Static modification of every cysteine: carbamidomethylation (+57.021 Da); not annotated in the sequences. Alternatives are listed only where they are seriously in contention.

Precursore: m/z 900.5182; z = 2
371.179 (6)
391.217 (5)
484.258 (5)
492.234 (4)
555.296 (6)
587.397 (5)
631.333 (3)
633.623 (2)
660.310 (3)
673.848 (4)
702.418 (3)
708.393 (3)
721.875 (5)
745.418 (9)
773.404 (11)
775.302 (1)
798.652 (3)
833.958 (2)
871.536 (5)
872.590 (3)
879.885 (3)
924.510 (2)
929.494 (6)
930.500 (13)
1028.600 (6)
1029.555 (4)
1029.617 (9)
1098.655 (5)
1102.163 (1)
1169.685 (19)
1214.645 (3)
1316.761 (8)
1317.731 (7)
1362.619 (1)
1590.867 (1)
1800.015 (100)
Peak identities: y8 at 871.536, y11 +AGV at 1098.655, y12 +A at 1169.685, y13 +F at 1316.761, b3 +LPC at 371.179, b4 +L at 484.258, b5 +F at 631.333, b7 +AA at 773.404, b9 +GV at 929.494, b12 +VAD at 1214.645, precursor at 1800.015
Peptide: LPCLFAAGVVADNILVK, probable
Modified residues: only the fixed ones; Calculated mass: 1799.0015 Da; Error: +11.3 ppm; Matched intensity: 62%; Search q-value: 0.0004; Observed mass: 1799.022 Da; Stretches of unproven order: L1-C3, G8-V9, V10-D12, N13-K17

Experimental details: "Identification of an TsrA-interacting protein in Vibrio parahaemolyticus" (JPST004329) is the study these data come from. Proteins were digested with trypsin.